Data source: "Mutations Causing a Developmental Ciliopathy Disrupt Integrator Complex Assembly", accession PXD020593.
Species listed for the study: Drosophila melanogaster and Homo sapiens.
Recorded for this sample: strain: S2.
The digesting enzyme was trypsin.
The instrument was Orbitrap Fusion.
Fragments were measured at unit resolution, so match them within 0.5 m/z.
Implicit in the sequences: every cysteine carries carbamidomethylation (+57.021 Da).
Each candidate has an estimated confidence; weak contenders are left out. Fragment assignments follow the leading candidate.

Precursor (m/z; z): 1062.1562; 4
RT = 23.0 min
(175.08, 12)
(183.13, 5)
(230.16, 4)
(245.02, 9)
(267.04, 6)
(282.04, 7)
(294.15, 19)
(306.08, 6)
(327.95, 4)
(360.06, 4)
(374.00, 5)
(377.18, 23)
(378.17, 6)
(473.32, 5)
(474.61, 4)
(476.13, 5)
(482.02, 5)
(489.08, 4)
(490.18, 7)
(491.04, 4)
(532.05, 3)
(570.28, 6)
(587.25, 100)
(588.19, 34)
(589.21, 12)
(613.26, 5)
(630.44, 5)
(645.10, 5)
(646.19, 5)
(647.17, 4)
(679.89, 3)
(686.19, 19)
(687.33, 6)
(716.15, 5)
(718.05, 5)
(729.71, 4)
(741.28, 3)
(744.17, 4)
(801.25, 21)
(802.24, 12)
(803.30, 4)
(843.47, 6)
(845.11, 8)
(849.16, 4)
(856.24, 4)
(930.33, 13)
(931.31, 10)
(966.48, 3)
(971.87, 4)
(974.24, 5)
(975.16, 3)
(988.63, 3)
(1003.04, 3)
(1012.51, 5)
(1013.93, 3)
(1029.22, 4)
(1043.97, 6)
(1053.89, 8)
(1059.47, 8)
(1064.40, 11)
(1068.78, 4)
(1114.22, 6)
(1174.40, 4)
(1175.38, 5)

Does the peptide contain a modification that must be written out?
No reportable modification.

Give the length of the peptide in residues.
Length: 36 residues.

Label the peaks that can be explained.
175.08 -> y1 +R, 306.08 -> y2 +M, 377.18 -> y3 +A, 490.18 -> y4 +L, 587.25 -> y5 +P, 294.15 -> y5++, 686.19 -> y6 +V, 801.25 -> y7 +D, 930.33 -> y8 +E, 1059.47 -> y9 +E, 1174.40 -> y10 +D, 267.04 -> b2 +HE, 645.10 -> b5 +QSY, 716.15 -> b6 +A, 974.24 -> b8 +EE, 360.06 -> y3-NH3, 570.28 -> y5-NH3, 378.17 -> y3 M+1, 588.19 -> y5 M+1, 687.33 -> y6 M+1, 802.24 -> y7 M+1, 931.31 -> y8 M+1, 975.16 -> b8 M+1

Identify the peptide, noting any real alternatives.
HEQSYAEEDSTMNYNDHDDDADEMNDDEEDVPLAMR
Confidence: almost certain, 99%
Close rivals: none

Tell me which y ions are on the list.
y1, y2, y3, y4, y5, y6, y7, y8, y9 and y10.